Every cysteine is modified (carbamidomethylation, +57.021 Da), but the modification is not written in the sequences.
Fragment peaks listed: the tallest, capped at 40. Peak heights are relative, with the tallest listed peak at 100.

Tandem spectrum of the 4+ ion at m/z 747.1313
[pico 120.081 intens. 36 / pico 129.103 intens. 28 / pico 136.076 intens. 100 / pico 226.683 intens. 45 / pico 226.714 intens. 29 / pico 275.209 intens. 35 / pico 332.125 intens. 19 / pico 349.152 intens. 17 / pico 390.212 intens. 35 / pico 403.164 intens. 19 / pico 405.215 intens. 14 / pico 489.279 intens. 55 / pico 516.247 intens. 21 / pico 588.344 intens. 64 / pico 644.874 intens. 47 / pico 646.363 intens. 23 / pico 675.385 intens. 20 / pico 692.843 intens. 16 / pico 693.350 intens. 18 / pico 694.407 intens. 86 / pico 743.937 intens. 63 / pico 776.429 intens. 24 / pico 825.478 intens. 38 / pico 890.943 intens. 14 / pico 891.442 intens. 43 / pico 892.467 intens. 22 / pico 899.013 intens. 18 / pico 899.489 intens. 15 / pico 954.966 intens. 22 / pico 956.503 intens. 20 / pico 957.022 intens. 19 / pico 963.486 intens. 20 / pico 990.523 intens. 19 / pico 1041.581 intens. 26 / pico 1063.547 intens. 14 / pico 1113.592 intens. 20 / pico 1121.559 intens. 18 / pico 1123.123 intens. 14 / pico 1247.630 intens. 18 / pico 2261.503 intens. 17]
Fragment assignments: 390.212 y3; 489.279 y4; 588.344 y5; 675.385 y6; 776.429 y7; 891.442 y8; 990.523 y9; 1247.630 y11; 692.843 y12(2+); 963.486 y16(2+); 349.152 b3; 646.363 b6; 890.943 y15-NH3(2+); 954.966 y16-NH3(2+); 332.125 b3-NH3; 403.164 b4-NH3; 516.247 b5-NH3; 405.215 internal-GYAL; 136.076 imm. Y; 693.350 y12(2+) iso1
Ranking:
- QGYALLVSDLQQVWHEQVDTSVVSQR, probability 90%
Modified residues: none; Chemical formula: C131H205N37O43; Mass error: -1.0 ppm; Source protein: Non-homologous end-joining factor 1 (NHEJ1, Q9H9Q4); Residues: 32-57; Taxon: Homo sapiens; Order not fixed by the main ion series: Q1-Y3, A4-L6, V7-L10, Q11-W14, E16-Q17, S24-R26

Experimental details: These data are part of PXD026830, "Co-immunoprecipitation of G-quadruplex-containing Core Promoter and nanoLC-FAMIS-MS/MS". Sample organism: Homo sapiens. Experimental condition: strain: HEK293T; material: nuclear extract; extract: pull-down with biotinylated G4-containing core promoter DNA; treatment: TMPyP4; dose: 20 µM. The protein sample was treated with trypsin for digestion. Instrument used: Orbitrap Exploris 480. Fragmentation used: HCD.